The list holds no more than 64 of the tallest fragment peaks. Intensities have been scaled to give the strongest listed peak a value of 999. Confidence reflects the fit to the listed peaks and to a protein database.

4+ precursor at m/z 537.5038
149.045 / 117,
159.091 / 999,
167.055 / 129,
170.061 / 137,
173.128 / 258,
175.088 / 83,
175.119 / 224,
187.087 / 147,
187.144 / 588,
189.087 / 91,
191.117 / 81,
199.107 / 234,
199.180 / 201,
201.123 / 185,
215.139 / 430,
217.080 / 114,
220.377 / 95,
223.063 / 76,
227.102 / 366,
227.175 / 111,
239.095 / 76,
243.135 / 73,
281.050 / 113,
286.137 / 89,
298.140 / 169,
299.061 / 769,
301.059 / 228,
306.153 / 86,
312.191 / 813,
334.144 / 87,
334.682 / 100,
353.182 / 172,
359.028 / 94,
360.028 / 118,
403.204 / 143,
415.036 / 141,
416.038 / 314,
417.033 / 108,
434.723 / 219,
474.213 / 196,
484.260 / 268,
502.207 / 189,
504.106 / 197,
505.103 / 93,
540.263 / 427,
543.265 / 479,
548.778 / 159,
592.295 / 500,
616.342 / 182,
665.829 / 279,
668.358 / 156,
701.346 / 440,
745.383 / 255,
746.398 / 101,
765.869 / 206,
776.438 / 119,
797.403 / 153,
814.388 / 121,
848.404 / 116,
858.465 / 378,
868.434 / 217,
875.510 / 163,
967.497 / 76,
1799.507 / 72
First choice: EGFWPEAFSEVAEKHNNR
P(correct): 99%
Modifications: none
Formula: C96H135N27O30
Error: -0.3 ppm
Intensity explained: 40%
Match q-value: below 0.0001
Taxon: Homo sapiens
Measured neutral mass: 2145.986 Da
Order taken from the database: E1-F3
Ions assigned: 159.091: imm. W; 175.119: y1; 298.140: internal PEA; 334.144: b3; 334.682: y5++; 403.204: y3; 434.723: y7++; 484.260: y8++; 502.207: b4-H2O; 540.263: y4; 543.265: y14+++; 548.778: y9++; 592.295: y10++; 665.829: y11++; 668.358: y5; 701.346: y12++; 765.869: y13++; 797.403: y6; 814.388: y14++; 868.434: y7; 967.497: y8

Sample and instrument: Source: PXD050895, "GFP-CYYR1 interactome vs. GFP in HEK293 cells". The sample comes from Homo sapiens. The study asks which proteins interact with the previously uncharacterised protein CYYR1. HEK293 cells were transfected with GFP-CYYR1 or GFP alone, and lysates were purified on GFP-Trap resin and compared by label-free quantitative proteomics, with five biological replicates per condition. Conditions of this sample: strain: HEK293; material: cell lysate; extract: GFP-Trap affinity pull-down. Digest: trypsin. Setup: Q Exactive HF-X, HCD.